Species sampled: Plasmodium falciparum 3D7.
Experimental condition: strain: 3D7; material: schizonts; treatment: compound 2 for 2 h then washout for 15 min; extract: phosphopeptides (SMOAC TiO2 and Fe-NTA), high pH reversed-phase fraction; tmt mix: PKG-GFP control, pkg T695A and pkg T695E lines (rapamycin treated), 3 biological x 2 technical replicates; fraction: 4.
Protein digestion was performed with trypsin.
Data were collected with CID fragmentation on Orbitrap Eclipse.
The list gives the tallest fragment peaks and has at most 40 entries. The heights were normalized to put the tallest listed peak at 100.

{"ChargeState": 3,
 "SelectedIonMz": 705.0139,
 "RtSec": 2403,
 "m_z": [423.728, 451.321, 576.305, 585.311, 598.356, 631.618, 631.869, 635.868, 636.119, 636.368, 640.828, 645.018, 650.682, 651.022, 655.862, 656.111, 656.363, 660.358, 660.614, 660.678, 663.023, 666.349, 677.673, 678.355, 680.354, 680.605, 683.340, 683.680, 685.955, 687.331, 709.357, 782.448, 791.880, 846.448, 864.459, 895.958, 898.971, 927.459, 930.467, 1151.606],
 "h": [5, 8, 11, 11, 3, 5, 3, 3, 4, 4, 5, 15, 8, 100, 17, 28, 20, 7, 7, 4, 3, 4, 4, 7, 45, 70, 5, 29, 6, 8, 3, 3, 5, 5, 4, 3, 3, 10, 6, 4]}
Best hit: [TMTpro]-REYIS[Phospho]TDEHM[Oxidation]K[TMTpro] (0.70) / [TMTpro]-REYIST[Phospho]DEHM[Oxidation]K[TMTpro] (0.20)
Protein match: GTPase-activating protein, putative (PF3D7_1405100, Q8IM43) | Precursor neutral mass: 2112.020 Da
Labelled peaks (top candidate):
  451.321 y1
  598.356 y2
  864.459 y4
  846.448 y4-18
  423.728 y4-18^2
  1151.606 b7-98
  576.305 b7-98^2
  640.828 b8-98^2
  709.357 b9-98^2
  683.680 precursor-64^3